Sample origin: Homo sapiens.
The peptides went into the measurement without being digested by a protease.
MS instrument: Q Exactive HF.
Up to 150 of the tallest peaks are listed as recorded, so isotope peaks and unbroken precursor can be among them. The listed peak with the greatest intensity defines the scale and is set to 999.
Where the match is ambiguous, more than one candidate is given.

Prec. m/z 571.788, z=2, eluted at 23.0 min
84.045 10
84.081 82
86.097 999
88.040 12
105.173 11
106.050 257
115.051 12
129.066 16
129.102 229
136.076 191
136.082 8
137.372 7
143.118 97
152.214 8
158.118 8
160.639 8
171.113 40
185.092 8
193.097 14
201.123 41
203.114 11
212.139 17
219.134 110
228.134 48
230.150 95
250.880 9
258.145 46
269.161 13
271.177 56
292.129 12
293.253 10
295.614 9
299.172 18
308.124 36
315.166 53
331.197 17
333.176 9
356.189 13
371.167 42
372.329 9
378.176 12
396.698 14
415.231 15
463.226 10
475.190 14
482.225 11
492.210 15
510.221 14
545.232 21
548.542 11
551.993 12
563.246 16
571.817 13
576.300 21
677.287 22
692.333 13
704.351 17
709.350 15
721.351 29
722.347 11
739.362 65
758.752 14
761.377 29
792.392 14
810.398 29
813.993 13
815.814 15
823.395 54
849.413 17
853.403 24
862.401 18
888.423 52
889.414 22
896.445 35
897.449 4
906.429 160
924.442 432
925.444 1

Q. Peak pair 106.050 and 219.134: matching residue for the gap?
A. Observed difference: 113.084. Matching residue: leucine or isoleucine (L/I). Residue mass: 113.084.

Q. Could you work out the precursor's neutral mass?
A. 1141.561 Da; that is (m/z − 1.00728) times 2.

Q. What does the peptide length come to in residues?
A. A total of 12 residues.

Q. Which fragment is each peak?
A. K-NH3 immonium (84.081), L/I immonium (86.097), y1-H2O (88.040), y1 (106.050), GG internal (115.051), AG internal (129.066), Y immonium (136.076), GL-CO internal (143.118), GL internal (171.113), y2-H2O (201.123), b2-H2O (212.139), y2 (219.134), GGL internal (228.134), b2 (230.150), y3-H2O (258.145), GYA internal (292.129), AGGL internal (299.172), SGY internal (308.124), y4-H2O (315.166), b3 (331.197), y4 (333.176), b8-H2O++ (396.698), b6 (576.300), b7-H2O (721.351), b7 (739.362), b8-H2O (792.392), b8 (810.398), b9-H2O (849.413), a10 (896.445), a10 isotope (897.449), b10-H2O (906.429), b10 (924.442), b10 isotope (925.444)

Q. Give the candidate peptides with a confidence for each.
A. TKTTSGYAGGLS
P(correct): 99%